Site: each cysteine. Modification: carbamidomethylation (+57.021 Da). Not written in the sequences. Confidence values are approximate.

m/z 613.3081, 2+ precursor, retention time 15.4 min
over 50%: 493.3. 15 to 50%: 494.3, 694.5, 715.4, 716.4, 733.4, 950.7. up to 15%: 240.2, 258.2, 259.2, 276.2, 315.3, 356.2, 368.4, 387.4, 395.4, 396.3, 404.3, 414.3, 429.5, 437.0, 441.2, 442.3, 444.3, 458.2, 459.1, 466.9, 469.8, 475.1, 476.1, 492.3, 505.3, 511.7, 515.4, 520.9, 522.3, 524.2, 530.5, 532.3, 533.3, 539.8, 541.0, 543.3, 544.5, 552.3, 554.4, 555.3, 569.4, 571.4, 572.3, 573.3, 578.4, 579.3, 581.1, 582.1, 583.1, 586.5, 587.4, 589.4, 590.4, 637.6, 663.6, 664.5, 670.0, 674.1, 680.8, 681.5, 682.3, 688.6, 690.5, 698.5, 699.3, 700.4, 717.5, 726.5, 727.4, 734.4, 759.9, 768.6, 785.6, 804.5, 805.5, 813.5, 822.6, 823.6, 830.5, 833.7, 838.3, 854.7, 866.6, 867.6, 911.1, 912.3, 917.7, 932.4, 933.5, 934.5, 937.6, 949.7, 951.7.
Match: FQQQSNPPNR(+10.01), 0.99
Calculated monoisotopic mass: 1224.5875 Da | Matched intensity: 58% | Bonds covered: 5 of 9 | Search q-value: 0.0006 | From protein: Protein TANC1 (Tanc1, Q0VGY8) | Species: Mus musculus | Neutral mass: 1224.602 Da
Peaks accounted for: 396.3 -> y(3)+ | 493.3 -> y(4)+ | 694.5 -> y(6)+ | 822.6 -> y(7)+ | 950.7 -> y(8)+ | 276.2 -> b(2)+ | 404.3 -> b(3)+ | 532.3 -> b(4)+ | 733.4 -> b(6)+ | 830.5 -> b(7)+ | 804.5 -> y(7)-H2O+ | 933.5 -> y(8)-NH3+ | 466.9 -> y(8)-H2O++ | 258.2 -> b(2)-H2O+ | 259.2 -> b(2)-NH3+ | 715.4 -> b(6)-H2O+ | 716.4 -> b(6)-NH3+ | 813.5 -> b(7)-NH3+ | 494.3 -> y(4)+ iso1 | 533.3 -> b(4)+ iso1 | 717.5 -> b(6)-NH3+ iso1 | 734.4 -> b(6)+ iso1 | 823.6 -> y(7)+ iso1 | 934.5 -> y(8)-NH3+ iso1 | 951.7 -> y(8)+ iso1

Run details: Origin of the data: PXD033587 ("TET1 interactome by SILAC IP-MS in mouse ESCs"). The sample was prepared from Mus musculus. Experimental condition: material: embryonic stem cells; silac mix: empty vector IP (light) vs Tet1 FLAG IP (heavy). Peptides were generated by digestion with trypsin. Precursors were fragmented using CID; instrument: LTQ Orbitrap Velos. Expect fragment mass errors of up to 0.5 m/z.